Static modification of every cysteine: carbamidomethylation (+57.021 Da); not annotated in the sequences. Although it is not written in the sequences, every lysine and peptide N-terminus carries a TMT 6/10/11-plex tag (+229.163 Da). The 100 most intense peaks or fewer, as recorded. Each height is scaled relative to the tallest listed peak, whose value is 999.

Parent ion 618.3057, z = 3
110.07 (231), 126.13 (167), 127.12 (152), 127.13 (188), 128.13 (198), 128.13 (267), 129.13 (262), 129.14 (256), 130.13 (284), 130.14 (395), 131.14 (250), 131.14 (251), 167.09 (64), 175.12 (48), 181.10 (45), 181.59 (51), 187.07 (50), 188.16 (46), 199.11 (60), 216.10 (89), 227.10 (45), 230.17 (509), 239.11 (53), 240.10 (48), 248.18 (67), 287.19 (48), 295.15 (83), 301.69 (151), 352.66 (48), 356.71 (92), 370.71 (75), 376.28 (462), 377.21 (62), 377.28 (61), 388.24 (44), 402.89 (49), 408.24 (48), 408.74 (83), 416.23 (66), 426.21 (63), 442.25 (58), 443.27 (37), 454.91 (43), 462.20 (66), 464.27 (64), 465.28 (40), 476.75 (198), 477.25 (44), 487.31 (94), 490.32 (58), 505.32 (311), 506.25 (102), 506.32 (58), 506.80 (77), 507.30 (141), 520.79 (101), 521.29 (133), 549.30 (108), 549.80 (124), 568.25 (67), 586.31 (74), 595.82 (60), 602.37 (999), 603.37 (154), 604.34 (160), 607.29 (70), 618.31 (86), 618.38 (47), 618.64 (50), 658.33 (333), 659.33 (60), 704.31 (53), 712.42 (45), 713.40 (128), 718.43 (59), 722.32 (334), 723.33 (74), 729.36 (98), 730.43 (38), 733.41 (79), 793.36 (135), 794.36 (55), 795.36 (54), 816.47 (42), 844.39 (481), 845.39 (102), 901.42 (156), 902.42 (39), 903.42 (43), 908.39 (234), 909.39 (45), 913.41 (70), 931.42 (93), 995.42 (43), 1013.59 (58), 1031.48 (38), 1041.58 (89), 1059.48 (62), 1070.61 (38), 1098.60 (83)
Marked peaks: y3 602.37; whole tag 230.17; b6-CH4SO 844.39; y1 376.28; reporter 130.14; b4 722.32; b4-CH4SO 658.33; y2 505.32; reporter 130.13; reporter 128.13; reporter 129.13; reporter 129.14; reporter 131.14; reporter 131.14; b6 908.39; reporter 128.13; reporter 127.13; reporter 126.13; y3 M+1 603.37; reporter 127.12; y3++ 301.69; b5 793.36; y4-NH3 713.40; b2 506.25; b6-CH4SO M+1 845.39; b5-CH4SO 729.36; y2-H2O 487.31; b7-CH4SO 931.42; y4-H2O++ 356.71; precursor+++ 618.31; b4 M+1 723.33; b3 607.29; b8-CH4SO 1059.48; b1 377.21; y1 M+1 377.28; b4-CH4SO M+1 659.33; y2 M+1 506.32; b2-CH4SO 442.25; b5 M+1 794.36; b5 M+2 795.36; b4-H2O 704.31; precursor+++ M+1 618.64; b6 M+1 909.39; y4-H2O 712.42; b7 995.42; y4 730.43
Match: M[Oxidation]ETDADSQQPEK (prob. 99%)
PTMs: oxidation on M1
Chemical formula: C70[13C]8H127N17[15N]2O30S
Monoisotopic mass: 1851.8926 Da
Mass error: +1.4 ppm
Intensity explained: 68%
Protein match: SWI/SNF related, matrix associated, actin dependent regulator of chromatin, subfamily c, member 1 (SMARCC1, A0A0B8RS94)
Organism: Sus scrofa
Measured neutral mass: 1851.895 Da
Residues the ladder does not order: none

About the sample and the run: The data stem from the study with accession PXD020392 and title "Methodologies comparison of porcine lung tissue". Sample origin: Sus scrofa domesticus. Sample details: material: lung tissue; tmt mix: control and hydrogen sulfide inhalation lung samples; fraction: fraction 4. Protein cleavage by trypsin. Peptides were fragmented with HCD and the spectra were recorded on Orbitrap Fusion Lumos.